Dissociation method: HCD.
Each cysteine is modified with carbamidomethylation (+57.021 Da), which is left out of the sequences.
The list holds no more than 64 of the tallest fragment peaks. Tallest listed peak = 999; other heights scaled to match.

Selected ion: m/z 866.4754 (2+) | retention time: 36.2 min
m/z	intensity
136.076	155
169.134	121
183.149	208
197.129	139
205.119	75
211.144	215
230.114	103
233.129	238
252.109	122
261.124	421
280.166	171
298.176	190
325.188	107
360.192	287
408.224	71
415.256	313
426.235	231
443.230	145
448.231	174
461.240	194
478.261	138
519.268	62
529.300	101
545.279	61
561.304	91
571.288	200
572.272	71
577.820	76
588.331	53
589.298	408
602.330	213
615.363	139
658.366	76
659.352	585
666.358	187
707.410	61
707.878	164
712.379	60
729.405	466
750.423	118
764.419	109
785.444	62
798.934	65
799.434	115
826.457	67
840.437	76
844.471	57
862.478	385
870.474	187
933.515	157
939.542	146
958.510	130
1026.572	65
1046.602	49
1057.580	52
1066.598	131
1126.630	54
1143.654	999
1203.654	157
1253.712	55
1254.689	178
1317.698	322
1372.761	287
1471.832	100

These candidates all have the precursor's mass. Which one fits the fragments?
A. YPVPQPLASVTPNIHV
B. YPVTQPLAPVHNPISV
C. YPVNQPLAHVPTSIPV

The answer is B. Matched ions (b and y): 4 for A, 23 for B and 7 for C.

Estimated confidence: 0.90
Competing matches: PYVTQPLAPVHNPISV (confidence 0.05)
Ions assigned, taking the likeliest candidate: 205.12 [y2]; 415.26 [y4]; 529.30 [y5]; 666.36 [y6]; 862.48 [y8]; 933.52 [y9]; 1046.60 [y10]; 1143.65 [y11]; 1372.76 [y13]; 1471.83 [y14]; 261.12 [b2]; 360.19 [b3]; 461.24 [b4]; 589.30 [b5]; 799.43 [b7]; 870.47 [b8]; 1066.60 [b10]; 1203.65 [b11]; 602.33 [b11²⁺]; 1317.70 [b12]; 659.35 [b12²⁺]; 707.88 [b13²⁺]; 764.42 [b14²⁺]; 844.47 [y8-H2O]; 1126.63 [y11-NH3]; 1253.71 [y12-H2O]; 1254.69 [y12-NH3]; 443.23 [b4-H2O]; 571.29 [b5-H2O]; 572.27 [b5-NH3]; 798.93 [b15-H2O²⁺]; 233.13 [a2]; 561.30 [a5]; 169.13 [int. PV-CO]; 183.15 [int. PL-CO]; 197.13 [int. PV]; 211.14 [int. PL]; 230.11 [int. TQ]; 252.11 [int. HN]; 280.17 [int. PVT-H2O]; 298.18 [int. PVT]; 325.19 [int. NPI]; 426.24 [int. PVTQ]; 448.23 [int. PVHN]; 615.36 [int. PLAPVH]; 658.37 [int. PVHNPI]; 136.08 [immonium Y]